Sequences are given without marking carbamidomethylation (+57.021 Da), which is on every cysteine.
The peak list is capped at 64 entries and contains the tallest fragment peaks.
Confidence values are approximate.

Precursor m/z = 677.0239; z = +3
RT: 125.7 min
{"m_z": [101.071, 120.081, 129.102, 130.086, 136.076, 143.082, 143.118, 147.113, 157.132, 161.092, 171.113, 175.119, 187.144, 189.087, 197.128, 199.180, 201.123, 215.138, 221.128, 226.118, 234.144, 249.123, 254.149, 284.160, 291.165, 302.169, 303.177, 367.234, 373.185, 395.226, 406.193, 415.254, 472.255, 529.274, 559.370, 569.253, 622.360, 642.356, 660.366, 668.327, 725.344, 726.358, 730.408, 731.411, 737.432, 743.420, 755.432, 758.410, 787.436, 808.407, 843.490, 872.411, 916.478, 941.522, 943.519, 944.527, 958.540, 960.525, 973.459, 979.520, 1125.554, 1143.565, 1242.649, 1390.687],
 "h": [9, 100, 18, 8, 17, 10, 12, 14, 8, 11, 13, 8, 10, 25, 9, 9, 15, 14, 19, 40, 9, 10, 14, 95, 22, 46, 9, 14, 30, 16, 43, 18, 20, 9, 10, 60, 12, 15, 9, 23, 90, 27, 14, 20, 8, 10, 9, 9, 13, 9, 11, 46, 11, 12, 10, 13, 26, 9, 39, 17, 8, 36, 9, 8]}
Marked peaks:
101.071 Q immonium
120.081 F immonium
129.102 y1-H2O
130.086 y1-NH3
136.076 Y immonium
143.118 internal-GL-CO
147.113 y1
161.092 a2
171.113 internal-GL
187.144 internal-TI-CO
189.087 b2
197.128 internal-TI-H2O
215.138 internal-TI
221.128 internal-TF-CO
226.118 internal-PQ
234.144 y2
249.123 internal-TF
284.160 b3-H2O
291.165 y3
302.169 b3
373.185 internal-PQF
406.193 y4
415.254 b4
472.255 internal-PQFV
529.274 internal-PQFVG
569.253 y5
622.360 b6-H2O
642.356 internal-PQFVGL
668.327 y6
725.344 y7
787.436 b7
872.411 y8
943.519 b9
973.459 y9
1125.554 y11-H2O
1143.565 y11
1242.649 y12
Putative IDs:
- STILPQFVGLTFGVYN[+0.9840]GSK | almost certain
Mods: deamidation on N16; Monoisotopic mass: 2028.0568 Da; Error: -3.4 ppm; Explained intensity: 74%; Bonds covered: 15 of 18; Measured neutral mass: 2028.050 Da

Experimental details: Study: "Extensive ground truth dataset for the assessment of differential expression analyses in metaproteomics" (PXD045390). The digest was prepared with trypsin. Mass spectrometer: Orbitrap Exploris 480. Fragmentation method: HCD.